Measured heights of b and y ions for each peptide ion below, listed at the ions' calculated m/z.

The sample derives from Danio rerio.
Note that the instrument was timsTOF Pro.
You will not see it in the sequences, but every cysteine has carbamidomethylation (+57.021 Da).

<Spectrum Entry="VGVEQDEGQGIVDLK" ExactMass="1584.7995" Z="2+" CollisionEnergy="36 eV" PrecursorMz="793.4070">
<mz>1211.590 1201.606 1112.522 1073.547 999.438 958.520 942.416 829.478 814.358 772.456 757.336 644.398 628.294 587.376 513.267 474.292 385.208 375.224 260.197 256.166</mz>
<i>23 28 24 24 10 37 19 20 21 60 50 80 100 45 19 67 25 62 41 36</i>
<ion>"b12" "y11" "b11" "y10" "b10" "y9" "b9" "y8" "b8" "y7" "b7" "y6" "b6" "y5" "b5" "y4" "b4" "y3" "y2" "b3"</ion>
</Spectrum>

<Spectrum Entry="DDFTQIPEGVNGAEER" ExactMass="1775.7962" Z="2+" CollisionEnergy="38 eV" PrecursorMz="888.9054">
<mz>1216.548 1170.575 1102.505 1057.491 960.438 831.396 817.373 774.374 720.320 675.306 607.236 561.263 504.241 479.177 433.204 378.130 304.162</mz>
<i>17 34 8 54 20 15 7 33 22 61 90 32 7 100 40 65 63</i>
<ion>"b11" "y11" "b10" "y10" "y9" "y8" "b7" "y7" "b6" "y6" "b5" "y5" "y4" "b4" "y3" "b3" "y2"</ion>
</Spectrum>

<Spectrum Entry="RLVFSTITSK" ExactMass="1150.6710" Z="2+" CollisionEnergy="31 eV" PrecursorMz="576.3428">
<mz>1005.573 918.541 817.493 783.425 704.409 636.356 603.361 549.324 516.329 448.277 369.261 335.193 270.192 234.145</mz>
<i>7 39 13 13 100 7 36 17 15 21 23 48 28 60</i>
<ion>"b9" "b8" "b7" "y7" "b6" "y6" "b5" "y5" "b4" "y4" "b3" "y3" "b2" "y2"</ion>
</Spectrum>

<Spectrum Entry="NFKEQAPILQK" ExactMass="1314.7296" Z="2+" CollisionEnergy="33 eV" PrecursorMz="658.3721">
<mz>1054.625 928.489 926.531 797.488 718.352 669.429 647.315 598.392 519.256 501.340 390.214 388.255 275.171 262.119</mz>
<i>21 34 55 21 54 62 54 42 10 22 52 100 43 51</i>
<ion>"y9" "b8" "y8" "y7" "b6" "y6" "b5" "y5" "b4" "y4" "b3" "y3" "y2" "b2"</ion>
</Spectrum>

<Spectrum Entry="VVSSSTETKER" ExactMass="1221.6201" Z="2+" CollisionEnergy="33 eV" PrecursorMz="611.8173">
<mz>1123.559 1024.491 937.458 850.427 763.394 662.347 533.304 432.257 373.208 304.162 286.176 199.144</mz>
<i>8 100 44 38 95 87 76 25 35 32 43 42</i>
<ion>"y10" "y9" "y8" "y7" "y6" "y5" "y4" "y3" "b4" "y2" "b3" "b2"</ion>
</Spectrum>

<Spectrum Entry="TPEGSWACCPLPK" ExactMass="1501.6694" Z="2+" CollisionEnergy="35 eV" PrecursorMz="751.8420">
<mz>1304.576 1259.518 1175.534 1118.512 1049.381 1031.480 889.351 845.401 774.364 729.320 658.283 614.333 472.204 454.302 385.172 357.250 328.150 244.166</mz>
<i>38 38 47 39 14 27 38 69 85 68 54 65 100 80 69 38 70 80</i>
<ion>"y11" "b11" "y10" "y9" "b9" "y8" "b8" "y7" "y6" "b7" "b6" "y5" "b5" "y4" "b4" "y3" "b3" "y2"</ion>
</Spectrum>

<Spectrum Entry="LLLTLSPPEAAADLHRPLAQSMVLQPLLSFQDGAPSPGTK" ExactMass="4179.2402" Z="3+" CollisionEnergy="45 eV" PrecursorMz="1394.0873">
<mz>1304.648 1292.710 957.464 714.378 641.423 596.286 586.320 441.307 402.235</mz>
<i>66 34 40 51 72 85 100 72 72</i>
<ion>"y13" "b13" "y10" "y8" "b6" "y12^2" "y6" "b4" "y4"</ion>
</Spectrum>

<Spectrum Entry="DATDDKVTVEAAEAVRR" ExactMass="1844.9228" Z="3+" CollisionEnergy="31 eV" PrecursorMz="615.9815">
<mz>865.955 836.413 830.437 779.913 772.442 758.362 745.336 722.399 701.405 664.886 630.368 600.838 573.270 551.304 537.751 518.173 501.326 500.780 386.725 351.206 331.220 251.166</mz>
<i>43 26 100 26 12 9 8 28 45 40 42 51 32 44 39 39 8 50 54 54 20 45</i>
<ion>"y16^2" "b16^2" "y15^2" "y14^2" "y7" "b15^2" "b7" "y13^2" "y6" "y12^2" "y5" "y11^2" "b11^2" "y10^2" "b10^2" "b5" "y4" "y9^2" "y7^2" "y6^2" "y2" "y4^2"</ion>
</Spectrum>

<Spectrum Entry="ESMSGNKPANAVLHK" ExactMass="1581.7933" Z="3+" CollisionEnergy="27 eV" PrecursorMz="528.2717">
<mz>1091.632 849.494 752.441 727.383 683.867 681.404 650.322 618.346 574.830 567.361 546.320 544.245 496.324 489.298 435.154 425.251 416.187 397.256 348.122 284.184 284.172</mz>
<i>25 65 19 17 40 21 46 64 48 53 33 7 55 94 19 45 26 100 10 43 45</i>
<ion>"y10" "y8" "y7" "y14^2" "y13^2" "y6" "b13^2" "y12^2" "y11^2" "y5" "y10^2" "b11^2" "y4" "y9^2" "b4" "y8^2" "b8^2" "y3" "b3" "y5^2" "y2"</ion>
</Spectrum>

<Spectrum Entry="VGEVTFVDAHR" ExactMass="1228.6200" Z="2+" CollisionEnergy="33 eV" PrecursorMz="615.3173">
<mz>1130.559 1073.537 944.495 847.420 845.426 744.379 732.393 633.324 597.310 498.242 486.256 385.208 383.215 312.178 286.140</mz>
<i>7 12 35 14 100 56 26 14 48 55 17 18 56 23 54</i>
<ion>"y10" "y9" "y8" "b8" "y7" "y6" "b7" "b6" "y5" "y4" "b5" "b4" "y3" "y2" "b3"</ion>
</Spectrum>

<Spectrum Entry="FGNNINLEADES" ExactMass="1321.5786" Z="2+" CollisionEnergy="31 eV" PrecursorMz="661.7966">
<mz>1088.501 973.474 902.437 890.410 777.326 773.394 663.283 660.310 550.199 546.267 433.183 421.157 350.119 319.140 235.092</mz>
<i>32 14 42 11 57 58 73 86 91 70 90 61 37 34 100</i>
<ion>"b10" "b9" "b8" "y8" "y7" "b7" "y6" "b6" "y5" "b5" "b4" "y4" "y3" "b3" "y2"</ion>
</Spectrum>

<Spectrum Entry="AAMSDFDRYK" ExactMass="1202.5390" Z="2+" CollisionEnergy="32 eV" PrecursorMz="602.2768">
<mz>1132.509 1061.472 1057.441 930.432 894.377 843.400 738.276 728.373 623.249 581.304 476.181 466.277 361.154 310.176 274.122</mz>
<i>32 27 29 85 13 67 5 100 20 60 14 40 23 19 24</i>
<ion>"y9" "y8" "b9" "y7" "b8" "y6" "b7" "y5" "b6" "y4" "b5" "y3" "b4" "y2" "b3"</ion>
</Spectrum>

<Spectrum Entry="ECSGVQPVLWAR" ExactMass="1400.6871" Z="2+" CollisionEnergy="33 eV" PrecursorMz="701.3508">
<mz>1156.546 1112.621 1025.589 970.466 968.568 869.499 857.382 758.314 741.441 661.261 644.388 545.319 533.202 434.134 432.235 377.113 290.081</mz>
<i>5 12 5 15 17 55 4 12 100 24 29 17 25 30 44 23 12</i>
<ion>"b10" "y10" "y9" "b9" "y8" "y7" "b8" "b7" "y6" "b6" "y5" "y4" "b5" "b4" "y3" "b3" "b2"</ion>
</Spectrum>

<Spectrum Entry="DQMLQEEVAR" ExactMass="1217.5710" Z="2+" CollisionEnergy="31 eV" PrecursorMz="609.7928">
<mz>975.493 844.452 745.319 731.368 616.276 603.310 488.217 474.267 375.133 345.224 246.156 244.093</mz>
<i>36 35 11 74 20 40 7 34 39 27 17 100</i>
<ion>"y8" "y7" "b6" "y6" "b5" "y5" "b4" "y4" "b3" "y3" "y2" "b2"</ion>
</Spectrum>